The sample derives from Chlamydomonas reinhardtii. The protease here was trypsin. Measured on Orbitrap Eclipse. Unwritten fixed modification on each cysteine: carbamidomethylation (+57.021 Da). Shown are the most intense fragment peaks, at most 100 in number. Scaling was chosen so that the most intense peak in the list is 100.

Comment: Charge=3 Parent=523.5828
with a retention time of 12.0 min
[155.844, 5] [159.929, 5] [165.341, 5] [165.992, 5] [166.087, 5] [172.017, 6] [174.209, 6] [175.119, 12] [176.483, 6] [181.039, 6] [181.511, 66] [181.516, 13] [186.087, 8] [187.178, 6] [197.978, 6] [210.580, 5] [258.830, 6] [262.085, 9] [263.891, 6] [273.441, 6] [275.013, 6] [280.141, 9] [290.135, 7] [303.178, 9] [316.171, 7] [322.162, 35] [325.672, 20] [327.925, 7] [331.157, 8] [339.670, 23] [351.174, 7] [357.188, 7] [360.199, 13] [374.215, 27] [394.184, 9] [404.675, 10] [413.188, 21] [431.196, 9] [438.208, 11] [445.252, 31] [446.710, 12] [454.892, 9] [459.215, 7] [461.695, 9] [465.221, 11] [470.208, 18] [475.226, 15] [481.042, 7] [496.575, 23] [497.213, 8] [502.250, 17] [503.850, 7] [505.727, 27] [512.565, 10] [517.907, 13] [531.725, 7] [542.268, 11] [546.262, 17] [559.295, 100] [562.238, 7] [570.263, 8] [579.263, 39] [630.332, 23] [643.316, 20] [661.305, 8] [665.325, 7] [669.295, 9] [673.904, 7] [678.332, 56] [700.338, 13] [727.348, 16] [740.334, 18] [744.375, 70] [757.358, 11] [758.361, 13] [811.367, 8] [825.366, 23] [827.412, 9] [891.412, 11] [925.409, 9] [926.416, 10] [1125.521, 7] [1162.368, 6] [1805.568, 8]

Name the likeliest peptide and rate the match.
1. AAHNANVM(+15.99)NANAAQR | secure

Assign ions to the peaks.
175.12 is y1, 303.18 is y2, 374.22 is y3, 445.25 is y4, 559.30 is y5, 630.33 is y6, 744.38 is y7, 891.41 is y8, 280.14 is b3, 394.18 is b4, 465.22 is b5, 579.26 is b6, 290.14 is b6 2+, 678.33 is b7, 339.67 is b7 2+, 825.37 is b8, 413.19 is b8 2+, 470.21 is b9 2+, 505.73 is b10 2+, 357.19 is y3-NH3, 542.27 is y5-NH3, 727.35 is y7-NH3, 827.41 is y8-CH4SO, 562.24 is b6-NH3, 661.31 is b7-NH3, 331.16 is b7-NH3 2+, 404.68 is b8-NH3 2+, 461.70 is b9-NH3 2+, 497.21 is b10-NH3 2+, 502.25 is prec-CH4SO 3+, 517.91 is prec-NH3 3+, 186.09 is int(NA), 262.09 is int(M(+15.99)N)
Probable co-eluting peptide: TGSHGTAGAAGGPADGGAR/3 at m/z 523.24, with 360.20 is y4, 475.23 is y5, 546.26 is y6, 643.32 is y7, 669.30 is b8, 700.34 is y8, 740.33 is b9, 757.36 is y9, 811.37 is b10, 925.41 is b12